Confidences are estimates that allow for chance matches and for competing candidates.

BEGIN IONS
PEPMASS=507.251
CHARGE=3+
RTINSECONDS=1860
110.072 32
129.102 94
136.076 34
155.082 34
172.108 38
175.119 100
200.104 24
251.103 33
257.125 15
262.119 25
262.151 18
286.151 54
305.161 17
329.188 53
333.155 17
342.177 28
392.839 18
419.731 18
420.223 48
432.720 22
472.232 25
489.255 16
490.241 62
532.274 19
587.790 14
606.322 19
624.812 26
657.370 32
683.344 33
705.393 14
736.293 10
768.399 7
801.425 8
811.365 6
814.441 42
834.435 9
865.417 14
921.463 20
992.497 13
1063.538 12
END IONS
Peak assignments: 175.12 is y1, 262.15 is y2, 606.32 is y5, 705.39 is y6, 834.44 is y7, 921.46 is y8, 992.50 is y9, 1063.54 is y10, 532.27 is y10++, 624.81 is y12++, 587.79 is y11-NH3++, 257.13 is GQA internal, 342.18 is GVGQ internal
Match: DGVGQAASEVSKESR (99%)
Molecular formula: C60H102N20O26
Monoisotopic mass: 1518.7274 Da
Bonds covered: 9 of 14
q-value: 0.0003
Precursor neutral mass: 1518.731 Da
Stretches of unproven order: D1-V3, G4-Q5, S11-E13

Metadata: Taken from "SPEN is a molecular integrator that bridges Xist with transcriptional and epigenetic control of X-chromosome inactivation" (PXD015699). The sample derives from Mus musculus. Experimental condition: material: nuclear extract; extract: GFP-trap immunoprecipitate. Protease for the digest: trypsin. Fragmentation by HCD; spectra measured on Q Exactive HF-X.